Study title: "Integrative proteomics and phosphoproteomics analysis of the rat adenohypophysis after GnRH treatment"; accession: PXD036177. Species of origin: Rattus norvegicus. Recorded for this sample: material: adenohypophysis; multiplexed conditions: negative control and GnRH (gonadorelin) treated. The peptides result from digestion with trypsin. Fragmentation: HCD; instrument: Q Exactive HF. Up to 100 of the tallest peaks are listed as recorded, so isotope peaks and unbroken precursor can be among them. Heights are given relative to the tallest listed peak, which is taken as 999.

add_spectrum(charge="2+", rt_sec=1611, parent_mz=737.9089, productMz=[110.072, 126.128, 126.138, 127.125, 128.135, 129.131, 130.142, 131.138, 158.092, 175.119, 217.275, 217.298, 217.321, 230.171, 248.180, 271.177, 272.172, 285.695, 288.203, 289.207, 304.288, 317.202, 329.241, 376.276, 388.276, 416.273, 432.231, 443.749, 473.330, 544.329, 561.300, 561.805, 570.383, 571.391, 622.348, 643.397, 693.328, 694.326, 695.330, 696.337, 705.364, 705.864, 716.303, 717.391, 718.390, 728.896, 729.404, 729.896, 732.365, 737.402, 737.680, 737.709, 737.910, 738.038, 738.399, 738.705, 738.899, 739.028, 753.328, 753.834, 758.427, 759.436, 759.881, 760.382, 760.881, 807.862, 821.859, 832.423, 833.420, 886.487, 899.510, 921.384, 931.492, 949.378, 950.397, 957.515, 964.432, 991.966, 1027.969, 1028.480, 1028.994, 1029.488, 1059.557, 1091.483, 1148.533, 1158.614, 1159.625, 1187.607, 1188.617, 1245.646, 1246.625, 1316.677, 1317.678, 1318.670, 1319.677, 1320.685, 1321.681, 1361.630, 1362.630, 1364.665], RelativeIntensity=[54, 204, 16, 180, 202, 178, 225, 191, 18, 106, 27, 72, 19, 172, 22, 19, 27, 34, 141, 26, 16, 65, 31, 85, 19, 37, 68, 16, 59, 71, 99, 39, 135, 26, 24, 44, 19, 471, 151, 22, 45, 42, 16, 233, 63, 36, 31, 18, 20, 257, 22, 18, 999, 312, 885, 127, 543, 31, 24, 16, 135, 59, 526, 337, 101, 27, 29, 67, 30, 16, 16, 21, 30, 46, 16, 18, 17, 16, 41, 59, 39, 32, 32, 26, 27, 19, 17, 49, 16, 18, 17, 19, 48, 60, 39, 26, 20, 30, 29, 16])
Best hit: [TMT6plex]-SVQVN[Deamidated]GAATELR
Confidence: firm, 99%
Close rivals: -
Mods: a TMT 6/10/11-plex tag on the N-terminus and deamidation on N5; Molecular formula: C59[13C]4H108N17[15N]O22; Theoretical neutral mass: 1473.7990 Da; Precursor mass error: +2.9 ppm; Share of listed intensity explained: 40%; Bonds covered: 9 of 11; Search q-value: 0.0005; Observed mass: 1473.803 Da; Residues the ladder does not order: G6-A7, T9-E10
Fragment annotation:
| m/z | ion |
|---|---|
| 175.119 | y1 |
| 288.203 | y2 |
| 717.391 | y7 |
| 832.423 | y8 |
| 931.492 | y9 |
| 1059.557 | y10 |
| 1158.614 | y11 |
| 317.202 | b1 |
| 416.273 | b2 |
| 544.329 | b3 |
| 643.397 | b4 |
| 758.427 | b5 |
| 886.487 | b7 |
| 957.515 | b8 |
| 1187.607 | b10 |
| 158.092 | y1-NH3 |
| 271.177 | y2-NH3 |
| 388.276 | a2 |
| 1159.625 | a10 |
| 728.896 | prec-H2O 2+ |
| 737.910 | prec 2+ |
| 230.171 | intact tag |
| 126.128 | reporter |
| 127.125 | reporter |
| 128.135 | reporter |
| 129.131 | reporter |
| 130.142 | reporter |
| 131.138 | reporter |
| 289.207 | y2 M+1 |
| 718.390 | y7 M+1 |
| 729.404 | prec-H2O 2+ M+1 |
| 759.436 | b5 M+1 |
| 833.420 | y8 M+1 |
| 1188.617 | b10 M+1 |